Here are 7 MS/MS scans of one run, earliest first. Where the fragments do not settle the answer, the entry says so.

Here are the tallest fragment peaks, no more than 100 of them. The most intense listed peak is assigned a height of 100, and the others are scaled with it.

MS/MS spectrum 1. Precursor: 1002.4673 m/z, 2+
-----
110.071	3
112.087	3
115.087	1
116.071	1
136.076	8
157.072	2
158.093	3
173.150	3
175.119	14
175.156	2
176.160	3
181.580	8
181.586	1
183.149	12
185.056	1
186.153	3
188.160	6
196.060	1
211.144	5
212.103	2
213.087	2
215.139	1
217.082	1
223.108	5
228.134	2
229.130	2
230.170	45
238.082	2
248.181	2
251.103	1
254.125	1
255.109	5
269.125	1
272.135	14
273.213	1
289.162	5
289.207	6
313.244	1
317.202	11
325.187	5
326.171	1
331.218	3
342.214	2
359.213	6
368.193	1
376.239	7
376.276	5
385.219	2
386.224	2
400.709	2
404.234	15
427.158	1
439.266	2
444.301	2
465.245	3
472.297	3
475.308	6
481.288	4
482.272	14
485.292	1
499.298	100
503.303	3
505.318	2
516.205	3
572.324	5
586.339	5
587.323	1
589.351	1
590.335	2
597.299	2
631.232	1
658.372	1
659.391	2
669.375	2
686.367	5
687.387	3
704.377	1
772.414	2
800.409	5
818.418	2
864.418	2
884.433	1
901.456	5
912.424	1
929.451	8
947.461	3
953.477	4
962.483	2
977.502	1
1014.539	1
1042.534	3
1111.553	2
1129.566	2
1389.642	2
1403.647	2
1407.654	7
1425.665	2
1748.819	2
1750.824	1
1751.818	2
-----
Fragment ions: 175.12 [y1+], 289.16 [y2+], 499.30 [y4+], 864.42 [y7+], 977.50 [y8+], 317.20 [b1+], 404.23 [b2+], 503.30 [b3+], 158.09 [y1-NH3+], 272.14 [y2-NH3+], 385.22 [y3-NH3+], 481.29 [y4-H2O+], 482.27 [y4-NH3+], 597.30 [y5-NH3+], 1403.65 [y12-H3PO4+], 386.22 [b2-H2O+], 485.29 [b3-H2O+], 572.32 [b4-H3PO4+], 686.37 [b5-H3PO4+], 800.41 [b6-H3PO4+], 929.45 [b7-H3PO4+], 1042.53 [b8-H3PO4+], 1129.57 [b9-H3PO4+], 1407.65 [b11-H3PO4+], 289.21 [a1+], 376.24 [a2+], 475.31 [a3+], 953.48 [parent-H3PO4++], 183.15 [PI-CO internal], 211.14 [PI internal], 213.09 [DP internal], 223.11 [SY-CO internal], 228.13 [IN internal], 251.10 [SY internal], 325.19 [PIN internal], 326.17 [DPI internal], 112.09 [R-NH3 immonium], 136.08 [Y immonium], 230.17 [tag ion]
Sequence: [+229.1629]-SSVS[+79.9663]NNELSYDPINR
Confidence: strong
Not ruled out: [+229.1629]-SSVSNNELS[+79.9663]YDPINR - very weak
Theoretical neutral mass: 2002.9200 Da

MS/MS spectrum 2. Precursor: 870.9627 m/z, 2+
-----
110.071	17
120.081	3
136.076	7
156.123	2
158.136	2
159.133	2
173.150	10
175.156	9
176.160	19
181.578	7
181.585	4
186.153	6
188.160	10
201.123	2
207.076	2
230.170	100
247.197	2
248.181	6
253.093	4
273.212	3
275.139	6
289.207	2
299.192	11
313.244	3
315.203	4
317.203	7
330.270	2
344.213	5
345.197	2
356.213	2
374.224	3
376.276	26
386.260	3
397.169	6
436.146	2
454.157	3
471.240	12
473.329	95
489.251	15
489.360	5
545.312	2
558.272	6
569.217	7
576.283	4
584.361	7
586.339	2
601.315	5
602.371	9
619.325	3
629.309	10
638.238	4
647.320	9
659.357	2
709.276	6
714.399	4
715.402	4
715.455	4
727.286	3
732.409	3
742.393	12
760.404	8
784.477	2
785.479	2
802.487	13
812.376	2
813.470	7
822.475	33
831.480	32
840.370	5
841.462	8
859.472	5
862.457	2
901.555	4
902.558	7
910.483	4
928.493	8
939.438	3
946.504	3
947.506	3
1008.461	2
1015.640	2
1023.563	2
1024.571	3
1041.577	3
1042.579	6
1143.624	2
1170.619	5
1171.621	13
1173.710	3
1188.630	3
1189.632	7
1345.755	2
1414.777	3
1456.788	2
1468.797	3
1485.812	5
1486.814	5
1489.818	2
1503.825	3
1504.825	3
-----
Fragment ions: 376.28 [y1+], 473.33 [y2+], 602.37 [y3+], 715.46 [y4+], 802.49 [y5+], 901.56 [y6+], 397.17 [b1+], 569.22 [b3+], 727.29 [b5+], 840.37 [b6+], 939.44 [b7+], 584.36 [y3-H2O+], 784.48 [y5-H2O+], 356.21 [b2-H3PO4+], 471.24 [b3-H3PO4+], 558.27 [b4-H3PO4+], 638.24 [b4-H2O+], 629.31 [b5-H3PO4+], 709.28 [b5-H2O+], 742.39 [b6-H3PO4+], 841.46 [b7-H3PO4+], 928.49 [b8-H3PO4+], 1008.46 [b8-H2O+], 1041.58 [b9-H3PO4+], 1170.62 [b10-H3PO4+], 812.38 [a6+], 862.46 [parent-NH3++], 230.17 [tag ion]
Sequence: [+229.1629]-S[+79.9663]GDSALVSLEPK[+229.1629]
Confidence: strong
Not ruled out: [+229.1629]-SGDS[+79.9663]ALVSLEPK[+229.1629] - very weak
Theoretical neutral mass: 1739.9112 Da

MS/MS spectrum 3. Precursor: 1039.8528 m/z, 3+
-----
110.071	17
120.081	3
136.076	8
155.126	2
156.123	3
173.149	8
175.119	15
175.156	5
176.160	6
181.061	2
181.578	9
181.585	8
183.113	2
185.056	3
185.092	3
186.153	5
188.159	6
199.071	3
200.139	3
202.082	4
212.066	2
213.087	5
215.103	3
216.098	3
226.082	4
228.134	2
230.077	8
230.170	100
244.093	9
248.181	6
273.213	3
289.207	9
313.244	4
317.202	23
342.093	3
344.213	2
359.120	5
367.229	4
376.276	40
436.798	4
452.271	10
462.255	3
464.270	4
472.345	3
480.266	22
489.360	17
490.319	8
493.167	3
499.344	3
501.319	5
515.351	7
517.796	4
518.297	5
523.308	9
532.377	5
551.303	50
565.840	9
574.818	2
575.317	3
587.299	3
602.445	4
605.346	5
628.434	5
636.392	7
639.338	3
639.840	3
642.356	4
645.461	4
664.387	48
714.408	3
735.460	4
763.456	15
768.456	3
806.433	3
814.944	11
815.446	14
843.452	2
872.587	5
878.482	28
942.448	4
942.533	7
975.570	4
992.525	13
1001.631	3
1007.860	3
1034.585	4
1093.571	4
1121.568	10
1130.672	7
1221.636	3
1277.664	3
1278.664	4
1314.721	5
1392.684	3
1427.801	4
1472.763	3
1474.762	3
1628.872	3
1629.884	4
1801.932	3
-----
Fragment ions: 175.12 [y1+], 532.38 [y2+], 645.46 [y3+], 872.59 [y5+], 436.80 [y5++], 1001.63 [y6+], 501.32 [y6++], 1130.67 [y7+], 565.84 [y7++], 317.20 [b1+], 480.27 [b2+], 551.30 [b3+], 664.39 [b4+], 763.46 [b5+], 878.48 [b6+], 992.53 [b7+], 1121.57 [b8+], 1277.66 [b10+], 515.35 [y2-NH3+], 628.43 [y3-NH3+], 1314.72 [y9-H3PO4+], 1427.80 [y10-H3PO4+], 714.41 [y10-H3PO4++], 1628.87 [y12-H3PO4+], 814.94 [y12-H3PO4++], 462.26 [b2-H2O+], 289.21 [a1+], 452.27 [a2+], 523.31 [a3+], 636.39 [a4+], 735.46 [a5+], 1093.57 [a8+], 200.14 [NI-CO internal], 202.08 [NS internal], 215.10 [VD internal], 216.10 [NE-CO internal], 226.08 [NE-H2O internal], 228.13 [NI internal], 230.08 [DN internal], 244.09 [NE internal], 359.12 [DNE internal], 136.08 [Y immonium], 230.17 [tag ion], 815.45 [y12-H3PO4++ isotope], 1629.88 [y12-H3PO4+ isotope]
Sequence: [+229.1629]-SYALVDNEVGNSNIS[+79.9663]DEENIIK[+229.1629]R
Confidence: very strong
Theoretical neutral mass: 3116.5433 Da

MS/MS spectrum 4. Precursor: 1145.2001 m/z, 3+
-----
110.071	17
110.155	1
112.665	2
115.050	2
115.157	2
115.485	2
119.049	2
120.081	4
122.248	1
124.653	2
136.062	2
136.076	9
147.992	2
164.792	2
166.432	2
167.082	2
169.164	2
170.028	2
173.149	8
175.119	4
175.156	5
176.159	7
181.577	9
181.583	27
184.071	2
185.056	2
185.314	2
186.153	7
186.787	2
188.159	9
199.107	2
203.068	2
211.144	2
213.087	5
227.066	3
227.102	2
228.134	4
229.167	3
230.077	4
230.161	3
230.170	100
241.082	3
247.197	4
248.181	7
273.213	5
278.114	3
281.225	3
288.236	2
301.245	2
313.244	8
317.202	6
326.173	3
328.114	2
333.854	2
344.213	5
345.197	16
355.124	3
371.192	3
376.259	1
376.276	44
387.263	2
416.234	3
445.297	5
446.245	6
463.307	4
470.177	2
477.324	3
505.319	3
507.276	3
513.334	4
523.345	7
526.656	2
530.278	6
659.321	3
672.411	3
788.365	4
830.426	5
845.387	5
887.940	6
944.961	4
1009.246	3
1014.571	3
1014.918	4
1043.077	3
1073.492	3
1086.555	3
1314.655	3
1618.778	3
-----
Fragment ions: 376.28 [y1+], 523.35 [y2+], 345.20 [b1+], 416.23 [b2+], 530.28 [b3+], 659.32 [b4+], 788.37 [b5+], 845.39 [b6+], 1073.49 [b8+], 317.20 [a1+], 120.08 [F immonium], 230.17 [tag ion]
Sequence: [+229.1629]-DANEEGIDNK[+229.1629]NDNVFS[+79.9663]S[+79.9663]DTNLFK[+229.1629]
Confidence: very weak
Not ruled out: [+229.1629]-DANEEGIDNK[+229.1629]NDNVFS[+79.9663]SDT[+79.9663]NLFK[+229.1629] - very weak; [+229.1629]-DANEEGIDNK[+229.1629]NDNVFSS[+79.9663]DT[+79.9663]NLFK[+229.1629] - very weak

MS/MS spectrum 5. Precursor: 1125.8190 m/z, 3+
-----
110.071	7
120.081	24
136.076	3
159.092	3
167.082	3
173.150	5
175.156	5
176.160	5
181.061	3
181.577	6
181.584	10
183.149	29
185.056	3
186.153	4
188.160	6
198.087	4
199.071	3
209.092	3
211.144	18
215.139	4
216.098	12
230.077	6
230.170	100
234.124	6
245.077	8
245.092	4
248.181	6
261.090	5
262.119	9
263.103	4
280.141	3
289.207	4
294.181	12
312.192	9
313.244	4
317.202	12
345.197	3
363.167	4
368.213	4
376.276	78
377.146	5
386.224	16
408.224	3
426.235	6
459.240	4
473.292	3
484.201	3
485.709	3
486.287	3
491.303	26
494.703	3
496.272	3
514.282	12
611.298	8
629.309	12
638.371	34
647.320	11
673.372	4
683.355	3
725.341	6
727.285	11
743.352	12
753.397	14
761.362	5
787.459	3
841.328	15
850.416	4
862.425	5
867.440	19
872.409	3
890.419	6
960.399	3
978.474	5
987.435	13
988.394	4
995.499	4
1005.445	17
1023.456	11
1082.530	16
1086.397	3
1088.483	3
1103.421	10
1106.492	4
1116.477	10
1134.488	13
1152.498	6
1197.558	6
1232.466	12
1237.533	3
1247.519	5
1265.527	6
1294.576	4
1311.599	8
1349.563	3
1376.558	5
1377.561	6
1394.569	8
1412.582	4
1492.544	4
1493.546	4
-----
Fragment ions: 376.28 [y1+], 491.30 [y2+], 638.37 [y3+], 753.40 [y4+], 867.44 [y5+], 995.50 [y6+], 1082.53 [y7+], 1197.56 [y8+], 1311.60 [y9+], 317.20 [b1+], 484.20 [b2+], 727.29 [b4+], 841.33 [b5+], 988.39 [b6+], 1103.42 [b7+], 1232.47 [b8+], 1492.54 [b10+], 473.29 [y2-H2O+], 850.42 [y5-NH3+], 978.47 [y6-NH3+], 1294.58 [y9-NH3+], 386.22 [b2-H3PO4+], 514.28 [b3-H3PO4+], 629.31 [b4-H3PO4+], 743.35 [b5-H3PO4+], 890.42 [b6-H3PO4+], 1005.45 [b7-H3PO4+], 1086.40 [b7-NH3+], 1134.49 [b8-H3PO4+], 1265.53 [b9-H3PO4+], 1394.57 [b10-H3PO4+], 289.21 [a1+], 960.40 [a6+], 183.15 [PL-CO internal], 198.09 [TN-H2O internal], 211.14 [PL internal], 215.14 [LT internal], 216.10 [TN internal], 230.08 [DN internal], 234.12 [NF-CO internal], 245.08 [DE internal], 261.09 [EM internal], 262.12 [NF internal], 263.10 [FD internal], 294.18 [PLT-H2O internal], 312.19 [PLT internal], 363.17 [TNF internal], 377.15 [DNF internal], 426.24 [PLTN internal], 120.08 [F immonium], 230.17 [tag ion], 1493.55 [b10+ isotope]
Sequence: [+229.1629]-SS[+79.9663]QDNFDEMEPLTNFNDSQNDFDK[+229.1629]
Confidence: strong
Theoretical neutral mass: 3374.4328 Da

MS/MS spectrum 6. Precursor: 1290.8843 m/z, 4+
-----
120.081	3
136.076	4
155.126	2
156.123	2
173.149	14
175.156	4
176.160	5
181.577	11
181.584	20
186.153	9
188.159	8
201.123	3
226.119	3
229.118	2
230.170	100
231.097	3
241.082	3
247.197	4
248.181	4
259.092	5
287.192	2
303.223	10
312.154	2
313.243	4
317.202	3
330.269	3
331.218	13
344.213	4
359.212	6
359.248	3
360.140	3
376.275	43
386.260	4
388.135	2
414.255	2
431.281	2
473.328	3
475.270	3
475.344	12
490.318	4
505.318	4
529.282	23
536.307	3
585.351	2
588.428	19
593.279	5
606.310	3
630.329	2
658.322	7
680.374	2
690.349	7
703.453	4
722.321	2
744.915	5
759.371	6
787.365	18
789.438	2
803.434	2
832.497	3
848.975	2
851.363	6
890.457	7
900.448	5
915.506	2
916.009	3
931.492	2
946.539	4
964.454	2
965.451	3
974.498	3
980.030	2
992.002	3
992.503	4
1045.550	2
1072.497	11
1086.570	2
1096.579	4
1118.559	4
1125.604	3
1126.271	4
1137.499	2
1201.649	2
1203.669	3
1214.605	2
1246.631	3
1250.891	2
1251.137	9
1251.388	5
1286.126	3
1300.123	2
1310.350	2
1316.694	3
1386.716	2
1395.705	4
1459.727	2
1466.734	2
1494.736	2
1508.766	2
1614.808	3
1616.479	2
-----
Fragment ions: 376.28 [y1+], 475.34 [y2+], 588.43 [y3+], 703.45 [y4+], 832.50 [y5+], 946.54 [y6+], 1203.67 [y9+], 744.92 [y11++], 915.51 [y14++], 980.03 [y15++], 1508.77 [y24++], 331.22 [b1+], 593.28 [b3+], 722.32 [b4+], 851.36 [b5+], 964.45 [b6+], 359.25 [y1-NH3+], 1086.57 [y17-NH3++], 414.26 [b2-CH4SO+], 529.28 [b3-CH4SO+], 658.32 [b4-CH4SO+], 787.37 [b5-CH4SO+], 900.45 [b6-CH4SO+], 1072.50 [b8-CH4SO+], 303.22 [a1+], 360.14 [TEE internal], 388.14 [EEE internal], 230.17 [tag ion], 916.01 [y14++ isotope]
Sequence: [+229.1629]-TM[+15.9949]DEEIGDQGS[+79.9663]VAEK[+229.1629]VEEEELVTEEVIEREGSINEDIVK[+229.1629]
Confidence: moderate
Not ruled out: [+229.1629]-TM[+15.9949]DEEIGDQGSVAEK[+229.1629]VEEEELVT[+79.9663]EEVIEREGSINEDIVK[+229.1629] - very weak

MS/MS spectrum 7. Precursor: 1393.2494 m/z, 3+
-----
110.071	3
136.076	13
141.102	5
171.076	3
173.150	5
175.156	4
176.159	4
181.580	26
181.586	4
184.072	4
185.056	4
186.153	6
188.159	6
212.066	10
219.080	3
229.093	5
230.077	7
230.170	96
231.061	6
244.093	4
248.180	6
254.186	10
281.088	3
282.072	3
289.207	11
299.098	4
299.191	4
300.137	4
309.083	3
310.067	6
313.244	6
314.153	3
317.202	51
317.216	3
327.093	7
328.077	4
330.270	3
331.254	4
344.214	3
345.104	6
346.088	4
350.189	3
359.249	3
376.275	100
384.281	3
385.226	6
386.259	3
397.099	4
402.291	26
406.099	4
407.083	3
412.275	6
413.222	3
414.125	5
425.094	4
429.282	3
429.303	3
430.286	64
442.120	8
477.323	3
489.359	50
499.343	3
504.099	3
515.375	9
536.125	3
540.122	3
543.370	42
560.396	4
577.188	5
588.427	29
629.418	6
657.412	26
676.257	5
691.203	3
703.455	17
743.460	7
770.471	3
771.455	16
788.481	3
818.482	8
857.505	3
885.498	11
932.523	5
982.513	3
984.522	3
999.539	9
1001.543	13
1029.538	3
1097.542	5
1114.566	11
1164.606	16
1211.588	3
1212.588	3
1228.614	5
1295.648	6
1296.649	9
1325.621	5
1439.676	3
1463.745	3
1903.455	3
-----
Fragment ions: 376.28 [y1+], 489.36 [y2+], 588.43 [y3+], 703.46 [y4+], 818.48 [y5+], 932.52 [y6+], 317.20 [b1+], 430.29 [b2+], 543.37 [b3+], 657.41 [b4+], 771.46 [b5+], 885.50 [b6+], 999.54 [b7+], 1114.57 [b8+], 1228.61 [b9+], 359.25 [y1-NH3+], 1001.54 [y7-H3PO4+], 1164.61 [y8-H3PO4+], 1295.65 [y9-H3PO4+], 412.28 [b2-H2O+], 982.51 [b7-NH3+], 1097.54 [b8-NH3+], 1211.59 [b9-NH3+], 1325.62 [b10-NH3+], 1439.68 [b11-NH3+], 289.21 [a1+], 402.29 [a2+], 515.38 [a3+], 629.42 [a4+], 743.46 [a5+], 857.51 [a6+], 229.09 [NN internal], 230.08 [ND internal], 231.06 [DD internal], 244.09 [NE internal], 281.09 [LS[+79.9663] internal], 345.10 [DDN internal], 346.09 [DDD internal], 136.08 [Y immonium], 230.17 [tag ion], 1212.59 [b9-NH3+ isotope], 1296.65 [y9-H3PO4+ isotope]
Sequence: [+229.1629]-SIINNNNDNNNEDDDDNDMLS[+79.9663]VMYS[+79.9663]NDDVIK[+229.1629]
Confidence: very strong
Theoretical neutral mass: 4176.7220 Da

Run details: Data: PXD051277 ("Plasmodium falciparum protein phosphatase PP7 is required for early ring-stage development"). The origin of the sample is Plasmodium falciparum 3D7. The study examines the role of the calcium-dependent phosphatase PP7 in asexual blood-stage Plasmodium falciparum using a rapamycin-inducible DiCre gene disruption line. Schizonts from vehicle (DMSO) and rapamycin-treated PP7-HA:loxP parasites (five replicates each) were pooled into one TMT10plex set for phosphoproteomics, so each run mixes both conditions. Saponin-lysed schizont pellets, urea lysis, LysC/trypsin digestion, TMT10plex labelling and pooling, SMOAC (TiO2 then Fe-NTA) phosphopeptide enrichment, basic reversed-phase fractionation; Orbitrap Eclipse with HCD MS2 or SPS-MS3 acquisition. Sample details: strain: 3D7 DiCre PP7-HA:loxP; material: schizonts (saponin-lysed parasite pellet); medium: RPMI 1640 with Albumax II in human erythrocytes; extract: SMOAC phosphopeptide enrichment, basic reversed-phase fractionation; tmt channels: vehicle (DMSO) vs rapamycin-induced PP7 disruption, 5 each; fraction: fraction 4. The protease here was trypsin. These are HCD spectra acquired on Orbitrap Eclipse.